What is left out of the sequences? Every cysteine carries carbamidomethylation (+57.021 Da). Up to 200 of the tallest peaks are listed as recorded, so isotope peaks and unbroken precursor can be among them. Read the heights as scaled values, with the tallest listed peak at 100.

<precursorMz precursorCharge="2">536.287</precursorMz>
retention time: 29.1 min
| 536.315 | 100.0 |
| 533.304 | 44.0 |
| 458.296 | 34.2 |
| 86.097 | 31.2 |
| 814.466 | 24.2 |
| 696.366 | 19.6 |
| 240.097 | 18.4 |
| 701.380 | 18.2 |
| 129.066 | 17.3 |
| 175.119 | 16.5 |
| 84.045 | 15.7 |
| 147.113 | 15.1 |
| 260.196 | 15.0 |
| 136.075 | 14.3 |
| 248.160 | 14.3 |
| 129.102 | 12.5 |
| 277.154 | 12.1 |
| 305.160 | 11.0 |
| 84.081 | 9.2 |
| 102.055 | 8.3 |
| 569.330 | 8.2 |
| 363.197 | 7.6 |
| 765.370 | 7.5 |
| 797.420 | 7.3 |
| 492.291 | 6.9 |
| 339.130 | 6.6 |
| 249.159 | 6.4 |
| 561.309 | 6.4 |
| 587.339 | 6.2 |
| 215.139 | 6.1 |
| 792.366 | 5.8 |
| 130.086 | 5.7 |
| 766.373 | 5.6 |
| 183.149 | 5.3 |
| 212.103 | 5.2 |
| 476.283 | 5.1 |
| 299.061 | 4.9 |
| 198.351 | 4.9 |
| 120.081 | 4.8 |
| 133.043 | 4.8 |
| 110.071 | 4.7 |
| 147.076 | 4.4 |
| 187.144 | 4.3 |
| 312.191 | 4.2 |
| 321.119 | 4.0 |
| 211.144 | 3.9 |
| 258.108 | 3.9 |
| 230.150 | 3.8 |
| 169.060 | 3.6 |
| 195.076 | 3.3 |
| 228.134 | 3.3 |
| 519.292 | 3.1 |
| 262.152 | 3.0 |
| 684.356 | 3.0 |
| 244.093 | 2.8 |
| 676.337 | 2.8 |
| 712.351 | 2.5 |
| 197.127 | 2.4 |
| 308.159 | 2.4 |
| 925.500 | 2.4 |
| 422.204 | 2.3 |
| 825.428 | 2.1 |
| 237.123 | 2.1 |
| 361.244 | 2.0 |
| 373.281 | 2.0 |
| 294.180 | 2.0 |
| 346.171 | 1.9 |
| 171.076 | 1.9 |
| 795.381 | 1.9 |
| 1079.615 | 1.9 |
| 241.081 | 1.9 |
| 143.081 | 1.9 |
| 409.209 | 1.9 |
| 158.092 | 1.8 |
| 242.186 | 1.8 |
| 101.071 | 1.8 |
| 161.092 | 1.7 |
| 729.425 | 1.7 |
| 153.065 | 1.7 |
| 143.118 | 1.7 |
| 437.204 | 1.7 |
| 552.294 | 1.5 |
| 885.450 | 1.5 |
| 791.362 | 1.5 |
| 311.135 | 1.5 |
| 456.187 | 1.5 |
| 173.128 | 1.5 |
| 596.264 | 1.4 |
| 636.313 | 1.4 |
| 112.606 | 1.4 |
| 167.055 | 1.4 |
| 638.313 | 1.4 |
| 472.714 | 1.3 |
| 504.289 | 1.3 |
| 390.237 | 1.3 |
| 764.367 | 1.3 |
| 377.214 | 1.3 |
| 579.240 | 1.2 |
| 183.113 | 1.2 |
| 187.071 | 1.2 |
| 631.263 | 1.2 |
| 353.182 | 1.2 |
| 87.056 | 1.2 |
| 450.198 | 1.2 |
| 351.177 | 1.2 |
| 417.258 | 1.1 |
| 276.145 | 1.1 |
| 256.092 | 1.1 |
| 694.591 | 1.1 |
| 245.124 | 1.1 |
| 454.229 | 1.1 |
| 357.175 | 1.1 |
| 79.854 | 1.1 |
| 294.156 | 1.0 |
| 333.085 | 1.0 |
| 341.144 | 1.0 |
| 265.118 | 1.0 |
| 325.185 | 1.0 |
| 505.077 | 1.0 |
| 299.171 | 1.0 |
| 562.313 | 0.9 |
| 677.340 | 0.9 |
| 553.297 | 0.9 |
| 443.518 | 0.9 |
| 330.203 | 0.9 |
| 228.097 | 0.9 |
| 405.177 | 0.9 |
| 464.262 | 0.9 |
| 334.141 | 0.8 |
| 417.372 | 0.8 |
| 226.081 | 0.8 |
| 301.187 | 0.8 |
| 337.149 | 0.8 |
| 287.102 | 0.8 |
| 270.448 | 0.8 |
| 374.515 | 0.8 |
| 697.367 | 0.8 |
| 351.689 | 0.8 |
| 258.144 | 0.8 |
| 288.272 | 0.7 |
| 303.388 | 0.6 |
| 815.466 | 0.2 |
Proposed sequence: EQLNEPITK, probability 0.99
Molecular formula: C46H78N12O17; Share of listed intensity explained: 34%; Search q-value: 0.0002; Protein: Putative eukaryotic translation initiation factor 4h (G4VHL6); Measured neutral mass: 1070.559 Da; Residues the ladder does not order: E1-Q2
Interpreted peaks: 147.113 y(1) | 248.160 y(2) | 361.244 y(3) | 458.296 y(4) | 587.339 y(5) | 701.380 y(6) | 814.466 y(7) | 258.108 b(2) | 129.102 y(1)-H2O | 130.086 y(1)-NH3 | 230.150 y(2)-H2O | 569.330 y(5)-H2O | 684.356 y(6)-NH3 | 925.500 y(8)-NH3 | 240.097 b(2)-H2O | 241.081 b(2)-NH3 | 353.182 b(3)-H2O | 596.264 b(5)-H2O | 102.055 a(1) | 294.180 internal PIT-H2O | 312.191 internal PIT | 341.144 internal NEP | 357.175 internal LNE | 454.229 internal LNEP | 84.045 E-H2O immonium | 84.081 K-NH3 immonium | 86.097 L/I immonium | 87.056 N immonium | 101.071 Q immonium | 815.466 y(7) isotope
Probable second peptide in the scan: GVHGLSYVDDGSGGKR, charge 3, m/z 535.26; its peaks: 175.119 y(1) | 294.156 b(3) | 351.177 b(4) | 417.258 y(4) | 464.262 b(5) | 504.289 y(5) | 561.309 y(6) | 676.337 y(7) | 791.362 y(8)

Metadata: Material from Schistosoma mansoni was analysed. Recorded for this sample: material: esophageal fragment of adult worm; time: adult, 45 days after mouse infection. The digestion used trypsin. Measurements were performed with Q Exactive HF as the instrument.